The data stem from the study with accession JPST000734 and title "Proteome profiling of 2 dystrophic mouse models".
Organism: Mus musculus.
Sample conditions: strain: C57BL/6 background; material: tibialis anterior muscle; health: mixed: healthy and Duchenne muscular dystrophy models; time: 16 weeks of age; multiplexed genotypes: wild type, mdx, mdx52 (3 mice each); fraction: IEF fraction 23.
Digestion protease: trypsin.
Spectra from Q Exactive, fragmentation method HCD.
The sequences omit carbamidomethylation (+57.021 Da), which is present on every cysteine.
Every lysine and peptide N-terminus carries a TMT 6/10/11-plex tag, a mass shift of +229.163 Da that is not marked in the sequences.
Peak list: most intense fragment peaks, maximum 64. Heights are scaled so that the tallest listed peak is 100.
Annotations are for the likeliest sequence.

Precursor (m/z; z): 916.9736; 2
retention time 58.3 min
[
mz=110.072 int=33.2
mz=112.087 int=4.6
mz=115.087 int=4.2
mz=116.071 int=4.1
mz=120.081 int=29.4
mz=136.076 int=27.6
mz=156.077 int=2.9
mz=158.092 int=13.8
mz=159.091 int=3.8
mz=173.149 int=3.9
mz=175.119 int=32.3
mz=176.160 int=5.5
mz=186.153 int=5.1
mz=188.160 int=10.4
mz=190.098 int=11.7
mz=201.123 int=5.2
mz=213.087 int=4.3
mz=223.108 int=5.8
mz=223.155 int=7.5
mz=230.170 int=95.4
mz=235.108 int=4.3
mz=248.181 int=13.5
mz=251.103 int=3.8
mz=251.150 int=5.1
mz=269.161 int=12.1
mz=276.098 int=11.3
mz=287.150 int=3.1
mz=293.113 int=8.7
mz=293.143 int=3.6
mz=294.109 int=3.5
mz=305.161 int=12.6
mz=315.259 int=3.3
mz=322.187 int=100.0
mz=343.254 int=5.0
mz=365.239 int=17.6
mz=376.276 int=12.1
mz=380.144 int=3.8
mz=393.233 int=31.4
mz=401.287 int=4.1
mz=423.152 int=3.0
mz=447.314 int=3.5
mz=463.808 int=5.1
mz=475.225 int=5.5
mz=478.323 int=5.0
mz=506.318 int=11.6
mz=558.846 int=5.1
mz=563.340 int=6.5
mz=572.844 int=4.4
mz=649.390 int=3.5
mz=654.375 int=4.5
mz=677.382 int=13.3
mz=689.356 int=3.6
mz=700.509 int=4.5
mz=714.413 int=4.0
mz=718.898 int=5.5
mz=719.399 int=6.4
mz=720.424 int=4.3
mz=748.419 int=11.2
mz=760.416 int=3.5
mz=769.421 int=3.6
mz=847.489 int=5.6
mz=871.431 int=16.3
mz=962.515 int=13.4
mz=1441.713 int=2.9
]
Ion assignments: 175.119 [y(1) +R]; 322.187 [y(2) +F]; 871.431 [y(7)]; 393.233 [b(1) +Y]; 506.318 [b(2) +L]; 563.340 [b(3) +G]; 677.382 [b(4) +N]; 748.419 [b(5) +A]; 847.489 [b(6) +V]; 962.515 [b(7) +D]; 158.092 [y(1)-NH3]; 305.161 [y(2)-NH3]; 365.239 [a(1)]; 478.323 [a(2)]; 649.390 [a(4)]; 720.424 [a(5)]; 201.123 [internal LS]; 235.108 [internal SF]; 112.087 [Imm-R-NH3]; 120.081 [Imm-F]; 136.076 [Imm-Y]; 230.170 [cleaved tag]
Likeliest peptide: YLGNAVDLSSFDFR
How sure: firm, 99%
PTMs: only the fixed ones | Elemental formula: C81[13C]4H126N19[15N]O25 | Bonds covered: 9 of 13 | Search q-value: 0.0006 | Neutral mass: 1831.933 Da